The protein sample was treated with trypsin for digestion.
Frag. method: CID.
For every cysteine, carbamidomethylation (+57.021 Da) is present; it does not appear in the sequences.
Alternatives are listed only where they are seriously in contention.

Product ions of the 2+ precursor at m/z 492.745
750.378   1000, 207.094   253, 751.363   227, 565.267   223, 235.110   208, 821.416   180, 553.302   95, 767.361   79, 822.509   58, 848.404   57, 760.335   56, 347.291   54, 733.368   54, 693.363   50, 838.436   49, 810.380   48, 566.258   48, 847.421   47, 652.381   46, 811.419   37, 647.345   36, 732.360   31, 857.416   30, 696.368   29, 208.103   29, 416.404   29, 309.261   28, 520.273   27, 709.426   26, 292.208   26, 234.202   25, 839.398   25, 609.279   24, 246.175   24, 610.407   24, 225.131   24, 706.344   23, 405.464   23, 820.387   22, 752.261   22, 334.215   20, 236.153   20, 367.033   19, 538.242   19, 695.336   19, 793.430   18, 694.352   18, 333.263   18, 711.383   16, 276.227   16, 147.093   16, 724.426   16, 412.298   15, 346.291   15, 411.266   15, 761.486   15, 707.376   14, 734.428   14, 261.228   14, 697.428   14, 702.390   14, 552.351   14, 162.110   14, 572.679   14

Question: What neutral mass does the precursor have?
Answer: Applying (m/z − 1.00728) × 2 yields 983.475 Da.

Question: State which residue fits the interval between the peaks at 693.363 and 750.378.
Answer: The observed gap, 57.015, agrees with the residue mass of glycine (G), 57.021.

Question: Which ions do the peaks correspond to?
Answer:
y2 +VK	246.175
y6	693.363
y7 +G	750.378
y8 +A	821.416
b2 +YA	235.110
y7-H2O	732.360
y7-NH3	733.368
b8-H2O	820.387

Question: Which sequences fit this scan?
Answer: {"YAGQSMTVK": "99%"}

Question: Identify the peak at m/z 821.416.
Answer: m/z 821.416 corresponds to y8, i.e. the last 8 residues (AGQSMTVK), charge 1+.

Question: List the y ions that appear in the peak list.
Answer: y2, y6, y7 and y8.

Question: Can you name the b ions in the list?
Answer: b2.